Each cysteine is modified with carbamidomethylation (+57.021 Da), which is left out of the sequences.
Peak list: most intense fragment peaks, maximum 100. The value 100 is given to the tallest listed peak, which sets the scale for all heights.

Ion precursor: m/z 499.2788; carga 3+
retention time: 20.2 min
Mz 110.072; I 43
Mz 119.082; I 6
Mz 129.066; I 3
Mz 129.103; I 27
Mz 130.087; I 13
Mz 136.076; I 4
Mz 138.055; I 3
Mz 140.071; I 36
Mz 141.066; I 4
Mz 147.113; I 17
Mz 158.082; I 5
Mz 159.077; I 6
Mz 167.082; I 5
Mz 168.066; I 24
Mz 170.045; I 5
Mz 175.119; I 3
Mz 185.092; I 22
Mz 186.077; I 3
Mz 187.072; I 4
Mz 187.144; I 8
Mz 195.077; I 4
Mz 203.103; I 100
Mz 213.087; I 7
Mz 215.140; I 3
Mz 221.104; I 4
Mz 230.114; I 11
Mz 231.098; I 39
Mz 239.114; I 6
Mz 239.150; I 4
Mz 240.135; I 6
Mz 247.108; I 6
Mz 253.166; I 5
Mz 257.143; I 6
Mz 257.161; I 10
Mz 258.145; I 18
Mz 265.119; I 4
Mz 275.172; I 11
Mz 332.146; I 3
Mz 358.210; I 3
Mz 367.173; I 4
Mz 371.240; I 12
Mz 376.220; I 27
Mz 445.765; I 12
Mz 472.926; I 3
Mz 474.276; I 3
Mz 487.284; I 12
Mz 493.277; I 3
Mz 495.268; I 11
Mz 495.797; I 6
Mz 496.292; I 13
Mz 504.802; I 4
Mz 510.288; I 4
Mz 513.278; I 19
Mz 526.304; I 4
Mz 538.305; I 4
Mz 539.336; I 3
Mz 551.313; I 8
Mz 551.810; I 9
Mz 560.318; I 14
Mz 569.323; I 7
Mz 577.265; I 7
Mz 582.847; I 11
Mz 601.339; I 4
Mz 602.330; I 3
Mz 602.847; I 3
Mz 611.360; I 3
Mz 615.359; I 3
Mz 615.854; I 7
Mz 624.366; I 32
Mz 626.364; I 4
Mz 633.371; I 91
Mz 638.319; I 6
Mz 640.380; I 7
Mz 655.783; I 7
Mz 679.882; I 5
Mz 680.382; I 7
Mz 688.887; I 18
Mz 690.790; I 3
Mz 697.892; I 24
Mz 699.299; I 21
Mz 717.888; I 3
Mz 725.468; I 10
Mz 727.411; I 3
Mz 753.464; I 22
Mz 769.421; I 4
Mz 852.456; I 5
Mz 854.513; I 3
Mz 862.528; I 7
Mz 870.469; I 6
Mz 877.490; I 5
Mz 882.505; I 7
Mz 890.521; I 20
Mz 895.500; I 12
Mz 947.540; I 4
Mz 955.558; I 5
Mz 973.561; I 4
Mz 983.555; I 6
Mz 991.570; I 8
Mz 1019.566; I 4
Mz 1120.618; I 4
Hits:
#1 TETIRPATIHTQK, 0.99
Elemental formula: C64H110N20O21
Calculated monoisotopic mass: 1494.8154 Da
Source protein: Carnitine O-palmitoyltransferase 2, mitochondrial (CPT2, A0A671UYL3)
Protein's organism: Sparus aurata
Observed mass: 1494.815 Da
Residues the ladder does not order: P6-A7
What each peak is: 147.113: y1 | 275.172: y2 | 376.220: y3 | 513.278: y4 | 257.143: y4++ | 626.364: y5 | 727.411: y6 | 895.500: y8 | 526.304: y9++ | 582.847: y10++ | 633.371: y11++ | 697.892: y12++ | 231.098: b2 | 332.146: b3 | 769.421: b7 | 870.469: b8 | 983.555: b9 | 1120.618: b10 | 129.103: y1-H2O | 130.087: y1-NH3 | 257.161: y2-H2O | 258.145: y2-NH3 | 358.210: y3-H2O | 495.268: y4-H2O | 877.490: y8-H2O | 624.366: y11-H2O++ | 688.887: y12-H2O++ | 213.087: b2-H2O | 852.456: b8-H2O | 551.810: b10-H2O++ | 602.330: b11-H2O++ | 203.103: a2 | 955.558: a9 | 493.277: parent-H2O+++ | 187.144: TI-CO internal | 215.140: TI internal | 221.104: HT-H2O internal | 230.114: TQ internal | 239.114: HT internal | 367.173: HTQ internal | 371.240: TIR internal | 110.072: Imm-H

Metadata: organism=Sparus aurata. The protein sample was treated with trypsin for digestion. Instrument for these spectra: Q Exactive.